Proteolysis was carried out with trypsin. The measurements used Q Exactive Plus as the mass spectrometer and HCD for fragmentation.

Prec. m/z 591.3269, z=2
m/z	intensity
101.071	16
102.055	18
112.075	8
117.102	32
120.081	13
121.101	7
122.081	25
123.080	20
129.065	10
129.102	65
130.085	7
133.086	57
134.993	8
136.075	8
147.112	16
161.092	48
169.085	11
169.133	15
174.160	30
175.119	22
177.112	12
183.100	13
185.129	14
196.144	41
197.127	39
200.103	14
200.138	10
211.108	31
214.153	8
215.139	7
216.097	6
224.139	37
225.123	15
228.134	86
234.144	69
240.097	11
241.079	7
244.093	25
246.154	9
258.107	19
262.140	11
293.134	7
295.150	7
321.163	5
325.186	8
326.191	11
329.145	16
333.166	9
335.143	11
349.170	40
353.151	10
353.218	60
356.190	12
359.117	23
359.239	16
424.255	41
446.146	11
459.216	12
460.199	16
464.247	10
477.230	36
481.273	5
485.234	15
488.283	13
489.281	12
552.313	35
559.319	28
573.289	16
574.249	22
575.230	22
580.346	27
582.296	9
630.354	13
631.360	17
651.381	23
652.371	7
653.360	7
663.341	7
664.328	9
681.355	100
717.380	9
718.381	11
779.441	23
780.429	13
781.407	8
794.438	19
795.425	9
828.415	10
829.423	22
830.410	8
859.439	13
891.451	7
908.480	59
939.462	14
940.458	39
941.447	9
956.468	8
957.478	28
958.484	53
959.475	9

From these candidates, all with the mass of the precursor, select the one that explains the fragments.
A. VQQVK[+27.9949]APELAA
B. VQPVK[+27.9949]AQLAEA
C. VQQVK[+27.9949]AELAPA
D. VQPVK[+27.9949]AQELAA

Candidate D. Matches (b and y ions) = 5 for A, 7 for B, 2 for C and 9 for D.

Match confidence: 90%
Fragment ions:
mz,ion
161.092,y2
228.134,b2
325.186,b3
424.255,b4
580.346,b5
651.381,b6
326.191,b6++
779.441,b7
908.480,b8
211.108,b2-NH3
891.451,b8-NH3
200.138,a2
101.071,imm. Q
102.055,imm. E